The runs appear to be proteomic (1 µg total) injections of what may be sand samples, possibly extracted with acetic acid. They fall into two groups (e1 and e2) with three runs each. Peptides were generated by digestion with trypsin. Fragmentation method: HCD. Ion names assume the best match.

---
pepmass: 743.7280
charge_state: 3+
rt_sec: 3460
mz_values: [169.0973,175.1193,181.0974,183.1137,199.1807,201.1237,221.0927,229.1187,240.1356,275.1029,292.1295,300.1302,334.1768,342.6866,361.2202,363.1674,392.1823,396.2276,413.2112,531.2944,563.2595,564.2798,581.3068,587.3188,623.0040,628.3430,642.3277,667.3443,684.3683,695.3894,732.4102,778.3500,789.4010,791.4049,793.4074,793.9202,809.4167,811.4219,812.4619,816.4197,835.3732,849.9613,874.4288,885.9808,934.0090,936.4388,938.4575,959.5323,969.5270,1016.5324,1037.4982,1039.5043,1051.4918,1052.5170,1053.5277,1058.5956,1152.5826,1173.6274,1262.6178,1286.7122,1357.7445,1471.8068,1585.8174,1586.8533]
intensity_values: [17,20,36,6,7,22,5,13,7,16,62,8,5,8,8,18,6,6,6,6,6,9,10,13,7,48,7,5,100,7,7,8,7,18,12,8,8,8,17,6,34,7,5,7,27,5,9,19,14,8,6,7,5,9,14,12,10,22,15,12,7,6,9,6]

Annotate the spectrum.
mz,ion
175.1193,y1
361.2202,y3
587.3188,y5
684.3683,y6
342.6866,y6²⁺
812.4619,y7
959.5323,y8
1058.5956,y9
1173.6274,y10
1286.7122,y11
1357.7445,y12
1471.8068,y13
1585.8174,y14
849.9613,y15²⁺
934.0090,y17²⁺
623.0040,y17³⁺
969.5270,y18²⁺
292.1295,b2
363.1674,b3
667.3443,y6-NH3
334.1768,y6-NH3²⁺
275.1029,b2-NH3
169.0973,int. AP
201.1237,int. ID-CO
229.1187,int. ID
240.1356,int. APA
300.1302,int. NNA
396.2276,int. PAIN
581.3068,int. PAINNA

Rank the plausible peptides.
YQAPAINNAIDVFKPPESVR (confidence 99%)